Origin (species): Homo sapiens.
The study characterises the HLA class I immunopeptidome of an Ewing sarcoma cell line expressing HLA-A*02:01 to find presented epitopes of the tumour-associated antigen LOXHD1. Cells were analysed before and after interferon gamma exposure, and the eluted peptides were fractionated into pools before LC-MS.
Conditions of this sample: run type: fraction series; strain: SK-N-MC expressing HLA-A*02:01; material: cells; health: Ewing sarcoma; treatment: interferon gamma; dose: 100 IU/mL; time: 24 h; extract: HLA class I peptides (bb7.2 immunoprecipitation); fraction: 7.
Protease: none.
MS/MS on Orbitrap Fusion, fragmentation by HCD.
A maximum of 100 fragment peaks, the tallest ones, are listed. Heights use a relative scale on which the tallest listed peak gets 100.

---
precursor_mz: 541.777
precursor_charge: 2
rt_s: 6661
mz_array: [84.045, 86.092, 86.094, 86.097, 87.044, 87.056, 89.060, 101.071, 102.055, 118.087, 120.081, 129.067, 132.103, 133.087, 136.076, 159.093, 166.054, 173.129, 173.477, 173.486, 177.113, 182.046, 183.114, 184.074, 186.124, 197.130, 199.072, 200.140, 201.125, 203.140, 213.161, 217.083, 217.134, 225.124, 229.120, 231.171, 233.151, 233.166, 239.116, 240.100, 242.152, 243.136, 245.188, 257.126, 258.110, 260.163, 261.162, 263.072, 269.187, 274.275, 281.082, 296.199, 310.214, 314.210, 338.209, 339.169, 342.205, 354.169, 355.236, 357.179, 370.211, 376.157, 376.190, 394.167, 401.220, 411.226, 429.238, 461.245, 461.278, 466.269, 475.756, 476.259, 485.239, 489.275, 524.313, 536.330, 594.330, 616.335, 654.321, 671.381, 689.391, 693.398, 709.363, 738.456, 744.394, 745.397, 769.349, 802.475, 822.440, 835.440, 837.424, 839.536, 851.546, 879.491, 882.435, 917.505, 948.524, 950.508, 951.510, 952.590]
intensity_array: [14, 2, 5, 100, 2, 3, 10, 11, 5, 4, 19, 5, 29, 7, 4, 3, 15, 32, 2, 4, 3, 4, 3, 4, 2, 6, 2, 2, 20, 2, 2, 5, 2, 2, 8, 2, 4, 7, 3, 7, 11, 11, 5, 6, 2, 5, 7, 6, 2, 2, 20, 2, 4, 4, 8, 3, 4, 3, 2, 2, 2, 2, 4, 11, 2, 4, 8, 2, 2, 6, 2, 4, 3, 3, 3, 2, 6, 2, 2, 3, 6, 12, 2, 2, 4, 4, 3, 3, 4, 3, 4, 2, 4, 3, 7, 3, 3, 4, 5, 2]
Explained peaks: y1 +M(+15.99) 166.054 | y2 +D 281.082 | y3 +L 394.167 | y5 +LF 654.321 | y6 +D 769.349 | y7 +L 882.435 | b2 +SL 201.125 | b3 +L 314.210 | b4 +D 429.238 | b6 +LF 689.391 | b7 +L 802.475 | b8 +D 917.505 | y1-CH4SO 102.055 | y2-CH4SO 217.083 | y2-H2O 263.072 | y3-H2O 376.157 | b2-H2O 183.114 | b3-H2O 296.199 | b4-H2O 411.226 | b5-H2O 524.313 | b6-H2O 671.381 | a2 173.129 | internal-LD 229.120 | internal-LF-CO 233.166 | internal-LF 261.162 | internal-LLD 342.205 | internal-DLF 376.190 | internal-LDLF 489.275 | immonium L/I 86.097 | immonium F 120.081
Leading candidate: SLLDLFLDM(+15.99) (firm)
Modifications: oxidation on M9
Elemental formula: C49H79N9O16S
Monoisotopic mass: 1081.5365 Da
Backbone bonds with an ion: 6 of 8
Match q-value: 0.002
From protein: 26S proteasome non-ATPase regulatory subunit 11 (PSMD11, O00231)
Location: 91-99
Measured neutral mass: 1081.539 Da
Residues the ladder does not order: S1-L2, L5-F6